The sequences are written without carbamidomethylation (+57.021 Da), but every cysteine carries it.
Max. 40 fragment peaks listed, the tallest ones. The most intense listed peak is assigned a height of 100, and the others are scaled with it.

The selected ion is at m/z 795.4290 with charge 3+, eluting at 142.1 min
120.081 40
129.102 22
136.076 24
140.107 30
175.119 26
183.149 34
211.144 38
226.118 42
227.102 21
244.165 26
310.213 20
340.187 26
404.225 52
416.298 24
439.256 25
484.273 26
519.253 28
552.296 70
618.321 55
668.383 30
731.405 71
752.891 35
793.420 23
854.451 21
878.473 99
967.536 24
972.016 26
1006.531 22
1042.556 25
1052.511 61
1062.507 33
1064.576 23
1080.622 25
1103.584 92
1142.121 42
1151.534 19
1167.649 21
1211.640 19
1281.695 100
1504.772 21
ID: WK[Propionyl]RPTELLSNPQFIVDGATR, 0.90
Theoretical neutral mass: 2383.2648 Da | Matched intensity: 56% | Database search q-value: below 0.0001 | Protein: Calpain-1 catalytic subunit (CAPN1, P07384) | Location: 85-104 | Protein's organism: Homo sapiens | Measured neutral mass: 2383.265 Da | Order not shown by the fragments: W1-E6, G17-T19
Ion assignments:
120.081 40 immonium F
129.102 22 ?
136.076 24 ?
140.107 30 ?
175.119 26 y1
183.149 34 ?
211.144 38 ?
226.118 42 internal PQ
227.102 21 ?
244.165 26 ?
310.213 20 ?
340.187 26 ?
404.225 52 y4
416.298 24 ?
439.256 25 ?
484.273 26 b7^2+
519.253 28 y5
552.296 70 y10^2+
618.321 55 y6
668.383 30 ?
731.405 71 y7
752.891 35 ?
793.420 23 ?
854.451 21 b6
878.473 99 y8
967.536 24 b7
972.016 26 ?
1006.531 22 y9
1042.556 25 ?
1052.511 61 ?
1062.507 33 ?
1064.576 23 ?
1080.622 25 b8
1103.584 92 y10
1142.121 42 ?
1151.534 19 ?
1167.649 21 b9
1211.640 19 ?
1281.695 100 b10
1504.772 21 ?

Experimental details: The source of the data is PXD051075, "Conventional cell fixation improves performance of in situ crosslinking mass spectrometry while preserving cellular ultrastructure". Species in the dataset: Escherichia coli and Homo sapiens. The study tests whether pre-fixing cells with 4% formaldehyde, optionally followed by Triton X-100 permeabilization, preserves cell structure and improves in situ protein labeling and crosslinking for crosslinking mass spectrometry. These runs are monovalent NHS-ester labeling experiments in A549 lung carcinoma cells, comparing live cells with formaldehyde-fixed and fixed plus permeabilized cells, to measure the percent of the proteome labeled. Sample conditions: strain: A549; material: cells; treatment: no fixation; dose: 1 mM labeling reagent; time: 30 min labeling; medium: Ham's F-12K with 10% FBS. The digest was prepared with trypsin. Mass spectrometer: Orbitrap Eclipse. Fragmentation method: HCD.